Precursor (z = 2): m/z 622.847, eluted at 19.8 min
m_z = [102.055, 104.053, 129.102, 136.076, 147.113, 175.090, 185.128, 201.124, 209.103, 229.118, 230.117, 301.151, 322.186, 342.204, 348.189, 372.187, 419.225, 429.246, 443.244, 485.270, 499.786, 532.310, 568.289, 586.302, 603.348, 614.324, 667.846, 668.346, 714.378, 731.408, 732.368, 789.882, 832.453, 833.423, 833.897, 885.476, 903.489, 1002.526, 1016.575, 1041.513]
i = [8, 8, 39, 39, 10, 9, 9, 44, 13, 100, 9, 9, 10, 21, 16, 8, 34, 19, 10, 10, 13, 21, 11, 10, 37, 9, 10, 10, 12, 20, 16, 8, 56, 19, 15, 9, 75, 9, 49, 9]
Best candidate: VEIATQAIANSK, 99%
Elemental formula: C53H93N15O19; Explained intensity: 71%; Backbone bonds with an ion: 9 of 11; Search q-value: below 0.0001; Source protein: Histidinol dehydrogenase (hisD, F0RCP3); Location: 291-302; Organism: Cellulophaga lytica; Measured neutral mass: 1243.679 Da; Residues the ladder does not order: V1-E2, N10-S11
What each peak is: {"immonium E": 102.055, "y1-H2O": 129.102, "y1": 147.113, "int. IA": 185.128, "a2": 201.124, "b2": 229.118, "int. ATQ": 301.151, "b3": 342.204, "y3": 348.189, "int. ATQA": 372.187, "y4": 419.225, "y9-H2O++": 443.244, "y10-H2O++": 499.786, "y5": 532.310, "y6": 603.348, "y7-NH3": 714.378, "y7": 731.408, "y8": 832.453, "y9-H2O": 885.476, "y9": 903.489, "y10": 1016.575}

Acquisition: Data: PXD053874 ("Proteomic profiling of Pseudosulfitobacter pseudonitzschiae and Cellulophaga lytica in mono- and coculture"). Organisms in this study: Cellulophaga lytica and Pseudosulfitobacter pseudonitzschiae. Sample conditions: material: cells from agar colonies; medium: RMAR agar (1.2% agar). The protease here was trypsin. Acquisition: HCD on Orbitrap Exploris 480.